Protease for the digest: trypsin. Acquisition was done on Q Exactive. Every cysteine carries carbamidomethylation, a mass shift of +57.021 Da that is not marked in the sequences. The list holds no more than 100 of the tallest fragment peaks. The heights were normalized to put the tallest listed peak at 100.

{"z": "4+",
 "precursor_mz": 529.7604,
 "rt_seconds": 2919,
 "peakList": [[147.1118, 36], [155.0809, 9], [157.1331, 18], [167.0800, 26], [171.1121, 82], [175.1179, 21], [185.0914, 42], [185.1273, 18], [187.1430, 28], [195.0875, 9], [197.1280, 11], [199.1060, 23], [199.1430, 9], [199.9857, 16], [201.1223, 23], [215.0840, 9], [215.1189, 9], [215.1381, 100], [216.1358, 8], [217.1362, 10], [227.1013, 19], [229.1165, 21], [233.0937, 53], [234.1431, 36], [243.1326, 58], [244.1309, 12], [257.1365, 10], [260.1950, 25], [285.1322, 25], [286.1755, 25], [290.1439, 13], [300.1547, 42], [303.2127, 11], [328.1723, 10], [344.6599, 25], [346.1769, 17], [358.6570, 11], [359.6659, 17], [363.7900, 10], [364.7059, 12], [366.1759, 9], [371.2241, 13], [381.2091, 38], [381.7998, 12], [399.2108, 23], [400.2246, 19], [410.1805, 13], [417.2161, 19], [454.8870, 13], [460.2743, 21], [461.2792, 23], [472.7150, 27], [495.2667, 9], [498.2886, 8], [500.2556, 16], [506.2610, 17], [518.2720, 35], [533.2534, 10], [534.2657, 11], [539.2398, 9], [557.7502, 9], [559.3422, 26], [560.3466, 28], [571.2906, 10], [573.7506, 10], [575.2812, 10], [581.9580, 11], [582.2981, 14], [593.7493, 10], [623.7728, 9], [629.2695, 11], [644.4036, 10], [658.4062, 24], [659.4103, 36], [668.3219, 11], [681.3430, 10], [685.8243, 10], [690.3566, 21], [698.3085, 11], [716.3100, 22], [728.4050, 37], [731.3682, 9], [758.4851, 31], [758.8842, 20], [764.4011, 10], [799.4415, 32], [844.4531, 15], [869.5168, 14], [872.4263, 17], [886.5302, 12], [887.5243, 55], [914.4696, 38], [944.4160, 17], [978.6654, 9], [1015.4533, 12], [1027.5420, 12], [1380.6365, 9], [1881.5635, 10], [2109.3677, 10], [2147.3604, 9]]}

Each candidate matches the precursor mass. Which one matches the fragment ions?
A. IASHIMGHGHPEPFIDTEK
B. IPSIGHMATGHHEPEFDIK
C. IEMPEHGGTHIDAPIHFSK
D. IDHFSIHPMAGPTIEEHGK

Candidate C, IEMPEHGGTHIDAPIHFSK.

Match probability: 0.99
Fragment matches:
147.11: y1
215.14: a2
216.14: y2-18
234.14: y2
243.13: b2
346.18: a3
364.71: y6^2+
366.18: HID internal
381.21: y3
400.22: y7^2+
495.27: PIHF internal
500.26: y4-18
506.26: y14^3+
518.27: y4
582.30: PIHFS internal
668.32: y18^3+
681.34: y13-18^2+
690.36: y13^2+
728.41: y6
758.88: y14^2+
799.44: y7
914.47: y8
1027.54: y9
Probable co-eluting peptide: AVEVVVAELK (2+, m/z 528.82): b2 171.11, y2 260.20, b3 300.15, y4 460.27, b5 498.29, y5 559.34, y6 658.41